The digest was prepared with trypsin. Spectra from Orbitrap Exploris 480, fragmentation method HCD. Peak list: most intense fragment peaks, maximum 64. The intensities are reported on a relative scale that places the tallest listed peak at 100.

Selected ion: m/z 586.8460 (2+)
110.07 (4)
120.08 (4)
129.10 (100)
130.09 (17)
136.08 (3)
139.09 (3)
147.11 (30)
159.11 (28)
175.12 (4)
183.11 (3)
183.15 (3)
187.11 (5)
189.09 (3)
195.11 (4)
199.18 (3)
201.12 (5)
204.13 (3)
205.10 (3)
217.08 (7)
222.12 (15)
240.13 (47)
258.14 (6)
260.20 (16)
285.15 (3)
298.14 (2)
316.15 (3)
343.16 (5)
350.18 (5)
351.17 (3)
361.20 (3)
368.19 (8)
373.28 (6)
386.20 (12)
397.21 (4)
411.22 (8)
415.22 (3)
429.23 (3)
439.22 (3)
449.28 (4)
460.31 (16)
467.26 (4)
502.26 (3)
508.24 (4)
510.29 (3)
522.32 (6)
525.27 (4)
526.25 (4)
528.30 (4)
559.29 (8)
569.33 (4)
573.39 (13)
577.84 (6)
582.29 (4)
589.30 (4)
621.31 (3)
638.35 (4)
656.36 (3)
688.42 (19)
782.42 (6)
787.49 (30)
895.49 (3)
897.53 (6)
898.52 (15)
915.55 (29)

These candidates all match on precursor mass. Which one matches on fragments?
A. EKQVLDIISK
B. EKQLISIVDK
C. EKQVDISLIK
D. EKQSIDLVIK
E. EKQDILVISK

EKQVDISLIK, labeled C. b and y ions matched in the spectrum: 8 for A, 6 for B, 11 for C, 7 for D and 6 for E.

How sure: 0.99
Assignments:
m/z 129.10: y1-H2O
m/z 130.09: y1-NH3
m/z 147.11: y1
m/z 183.11: internal IS-H2O
m/z 201.12: internal IS
m/z 240.13: b2-H2O
m/z 258.14: b2
m/z 260.20: y2
m/z 298.14: internal DIS-H2O
m/z 316.15: internal DIS
m/z 343.16: internal QVD
m/z 368.19: b3-H2O
m/z 373.28: y3
m/z 386.20: b3
m/z 415.22: internal VDIS
m/z 429.23: internal DISL
m/z 449.28: y8-H2O^2
m/z 460.31: y4
m/z 467.26: b4-H2O
m/z 522.32: y9^2
m/z 573.39: y5
m/z 577.84: parent-H2O^2
m/z 582.29: b5-H2O
m/z 688.42: y6
m/z 787.49: y7
m/z 895.49: b8-H2O
m/z 897.53: y8-H2O
m/z 898.52: y8-NH3
m/z 915.55: y8